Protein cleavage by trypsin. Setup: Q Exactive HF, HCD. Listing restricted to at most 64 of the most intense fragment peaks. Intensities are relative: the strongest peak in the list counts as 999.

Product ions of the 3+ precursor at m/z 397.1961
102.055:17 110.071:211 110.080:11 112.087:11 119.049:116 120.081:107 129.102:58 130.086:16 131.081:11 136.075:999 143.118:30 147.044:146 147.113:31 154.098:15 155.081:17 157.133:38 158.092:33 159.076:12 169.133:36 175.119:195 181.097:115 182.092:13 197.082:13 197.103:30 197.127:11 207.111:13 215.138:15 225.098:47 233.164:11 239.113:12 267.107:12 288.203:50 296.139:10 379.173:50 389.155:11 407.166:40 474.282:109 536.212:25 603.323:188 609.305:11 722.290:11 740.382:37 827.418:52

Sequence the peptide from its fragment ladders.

The 3+ precursor at m/z 397.1961 corresponds to a neutral mass of 1188.566 Da.

With water plus a proton (19.018) as the starting point, the y ladder from the C-terminus reads:
y1 175.119: +156.101 = R
y2 288.203: +113.084 = L/I
y3 474.282: +186.079 = W
y4 603.323: +129.041 = E
y5 740.382: +137.059 = H
y6 827.418: +87.036 = S
Going from the last y ion to the whole peptide (MH+): 362.16 = a gap (residues unknown)

These steps get as far as (362.16 Da)SHEWLR, leaving the gaps open. Mass does not tell L from I, so L stands for either.

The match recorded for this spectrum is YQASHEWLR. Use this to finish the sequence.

YQA accounts for the 362.16 gap (calc. 362.159).
The peptide's calculated mass is 1188.568 Da.

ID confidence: 99%
Labelled peaks: imm E at 102.055; imm H at 110.071; imm R-17 at 112.087; int. AS-28 at 131.081; imm Y at 136.075; y1-17 at 158.092; int. AS at 159.076; y1 at 175.119; int. SH-28 at 197.103; int. SH at 225.098; int. HE-28 at 239.113; int. HE at 267.107; y2 at 288.203; y3 at 474.282; y4 at 603.323; y5 at 740.382; y6 at 827.418